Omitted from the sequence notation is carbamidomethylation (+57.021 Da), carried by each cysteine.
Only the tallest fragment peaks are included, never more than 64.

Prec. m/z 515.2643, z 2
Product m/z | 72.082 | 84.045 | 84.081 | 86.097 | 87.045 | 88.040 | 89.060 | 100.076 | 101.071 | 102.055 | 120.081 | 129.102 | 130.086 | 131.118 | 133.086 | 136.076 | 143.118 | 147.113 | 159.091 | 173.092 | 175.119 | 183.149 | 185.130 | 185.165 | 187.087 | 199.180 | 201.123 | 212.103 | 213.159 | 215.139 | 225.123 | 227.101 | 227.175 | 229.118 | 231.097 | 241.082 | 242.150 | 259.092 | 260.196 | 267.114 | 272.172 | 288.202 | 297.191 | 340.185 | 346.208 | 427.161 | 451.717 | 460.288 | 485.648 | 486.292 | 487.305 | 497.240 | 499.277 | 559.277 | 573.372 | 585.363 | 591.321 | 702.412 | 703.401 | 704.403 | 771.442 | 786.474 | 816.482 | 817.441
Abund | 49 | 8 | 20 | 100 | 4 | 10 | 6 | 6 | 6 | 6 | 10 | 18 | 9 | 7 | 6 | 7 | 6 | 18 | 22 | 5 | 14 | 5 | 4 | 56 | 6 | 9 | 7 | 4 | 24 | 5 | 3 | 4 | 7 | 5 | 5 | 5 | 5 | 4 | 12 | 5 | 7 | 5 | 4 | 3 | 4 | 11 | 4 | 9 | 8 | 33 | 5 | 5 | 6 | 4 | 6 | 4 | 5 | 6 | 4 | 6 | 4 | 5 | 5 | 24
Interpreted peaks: 147.11 is y1 | 260.20 is y2 | 486.29 is y4 | 585.36 is y5 | 771.44 is y6 | 259.09 is b2 | 129.10 is y1-H2O | 130.09 is y1-NH3 | 241.08 is b2-H2O | 427.16 is b3-H2O | 102.06 is a1 | 231.10 is a2 | 227.10 is internal PE | 340.19 is internal PEL | 72.08 is immonium V | 84.05 is immonium E-H2O | 84.08 is immonium K-NH3 | 86.10 is immonium L/I | 159.09 is immonium W
Peptide: EEWVPELK
Conf.: 99%
Molecular formula: C48H72N10O15
Monoisotopic mass: 1028.5179 Da
Precursor error: -3.7 ppm
Backbone bonds with an ion: 5 of 7
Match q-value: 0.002
Measured neutral mass: 1028.514 Da
Stretches of unproven order: P5-E6

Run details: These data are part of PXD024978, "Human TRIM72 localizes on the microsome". The sample material stems from Homo sapiens. The study asks which vesicles human TRIM72 binds when it is overexpressed in cells. Strep-tagged human TRIM72 was expressed in HEK293T cells and affinity purified, and the microvesicle-containing size exclusion fraction was profiled by proteomics, followed by gene ontology analysis. There is one run and no group comparison. Streptactin affinity purification of 2xStrep-TRIM72 from HEK293T, Superose 6 SEC; microvesicle fraction lysed in SDS, FASP trypsin digest; nano-LC C18 Q Exactive top10 DDA; SEQUEST search of human UniProt. Recorded for this sample: strain: HEK293T; material: TRIM72-bound microvesicle fraction (size exclusion chromatography); genotype: overexpression of 2xStrep-tagged human TRIM72; time: 48 h after transfection; extract: streptactin affinity purification and size exclusion fraction, FASP digest. Protease used: trypsin. Peptides were fragmented with HCD and the spectra were recorded on Q Exactive.